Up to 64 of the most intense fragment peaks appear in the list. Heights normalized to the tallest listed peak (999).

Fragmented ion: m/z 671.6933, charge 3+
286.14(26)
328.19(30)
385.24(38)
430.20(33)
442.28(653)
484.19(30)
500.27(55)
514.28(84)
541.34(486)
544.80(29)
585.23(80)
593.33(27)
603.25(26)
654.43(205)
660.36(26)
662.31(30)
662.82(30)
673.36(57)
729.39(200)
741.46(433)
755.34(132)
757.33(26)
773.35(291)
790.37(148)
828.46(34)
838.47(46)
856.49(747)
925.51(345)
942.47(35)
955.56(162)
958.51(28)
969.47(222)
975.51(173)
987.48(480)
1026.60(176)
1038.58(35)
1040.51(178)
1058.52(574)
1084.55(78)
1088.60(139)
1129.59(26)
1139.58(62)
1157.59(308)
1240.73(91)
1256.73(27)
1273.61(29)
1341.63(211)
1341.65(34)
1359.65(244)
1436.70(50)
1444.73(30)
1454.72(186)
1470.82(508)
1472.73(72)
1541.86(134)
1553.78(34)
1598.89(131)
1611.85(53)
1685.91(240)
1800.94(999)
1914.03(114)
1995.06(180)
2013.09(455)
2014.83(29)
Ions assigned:
| m/z | ion |
|---|---|
| 442.28 | y4 |
| 541.34 | y5 +V |
| 654.43 | y6 +L |
| 741.46 | y7 +S |
| 856.49 | y8 +D |
| 955.56 | y9 +V |
| 1026.60 | y10 +A |
| 1240.73 | y11 +K(+86.04) |
| 603.25 | b5 |
| 773.35 | b7 +GI |
| 987.48 | b8 +K(+86.04) |
| 1058.52 | b9 +A |
| 1157.59 | b10 +V |
| 1359.65 | b12 +DS |
| 1472.73 | b13 +L |
| 838.47 | y8-H2O |
| 484.19 | b4-H2O |
| 585.23 | b5-H2O |
| 755.34 | b7-H2O |
| 969.47 | b8-H2O |
| 1040.51 | b9-H2O |
| 1139.58 | b10-H2O |
| 1341.63 | b12-H2O |
| 1454.72 | b13-H2O |
| 1553.78 | b14-H2O |
| 1129.59 | a10 |
| 1444.73 | a13 |
| 286.14 | internal AVD |
| 385.24 | internal GIK(+86.04) |
| 500.27 | internal K(+86.04)AVD |
Proposed peptides:
* EPM(+15.99)QTGIK(+86.04)AVDSLVPIGR (prob. 70%)
* EPM(+15.99)QTGLK(+86.04)AVDSLVPIGR (prob. 20%)
These differ only by I and L, which have the same mass.
Neutral mass: 2012.058 Da

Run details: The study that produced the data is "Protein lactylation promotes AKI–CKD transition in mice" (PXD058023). Organism of origin: Mus musculus. Sample details: material: kidney. Protein cleavage by trypsin. Data acquired on timsTOF Pro. Processing: isotope clusters collapsed and converted to charge 1; other peaks left as measured.